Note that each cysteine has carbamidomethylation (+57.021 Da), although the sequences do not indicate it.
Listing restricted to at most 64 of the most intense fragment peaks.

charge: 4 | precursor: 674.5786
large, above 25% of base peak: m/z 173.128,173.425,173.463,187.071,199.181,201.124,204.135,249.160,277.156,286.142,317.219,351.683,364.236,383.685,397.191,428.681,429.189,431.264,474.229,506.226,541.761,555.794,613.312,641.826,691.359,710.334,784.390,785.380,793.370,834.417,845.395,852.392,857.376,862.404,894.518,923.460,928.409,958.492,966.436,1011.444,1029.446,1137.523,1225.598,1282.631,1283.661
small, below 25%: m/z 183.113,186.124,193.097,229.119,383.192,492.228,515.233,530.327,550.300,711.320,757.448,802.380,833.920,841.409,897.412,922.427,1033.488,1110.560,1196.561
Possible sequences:
* LIHGECM(ox)ATVGEVGN(deam)SEHNLVNIGK | 0.85
* LIHGECM(ox)ATVGEVGN(deam)SEHNLVNLGK | 0.15
Mass alone cannot separate the I and L versions.
Modified residues: oxidation on M7 and deamidation on N15
Formula: C112H183N33O40S2
Calculated monoisotopic mass: 2694.2742 Da
Explained intensity: 62%
Backbone bonds with an ion: 17 of 24
Organism: Fusobacterium nucleatum
Precursor neutral mass: 2694.285 Da
Fragment annotation (first sequence):
204.135 → y2
784.390 → y15 2+
641.826 → y12 2+
201.124 → int(TV)
691.359 → y13 2+
1011.444 → b9-H2O
506.226 → b9-H2O 2+
431.264 → y4
1282.631 → y12
286.142 → int(VGE)
613.312 → y11 2+
710.334 → b6
857.376 → b7
429.189 → b7 2+
187.071 → int(GE)
928.409 → b8
555.794 → y10 2+
173.128 → int(TV-CO)
317.219 → y3
364.236 → b3
793.370 → b7-CH4SO
199.181 → a2
1029.446 → b9
894.518 → y8
834.417 → y16 2+ M+1
1225.598 → y11
530.327 → y5
757.448 → y7
550.300 → b5
833.920 → y16 2+
229.119 → int(EV)
515.233 → b9 2+
186.124 → y2-H2O
183.113 → int(TV-H2O)

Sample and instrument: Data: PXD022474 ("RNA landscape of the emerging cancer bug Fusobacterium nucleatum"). Sample origin: Fusobacterium nucleatum subsp. nucleatum ATCC 23726. The proteins underwent trypsin digestion. The mass spectrometer used was Orbitrap Fusion, with HCD as the fragmentation method.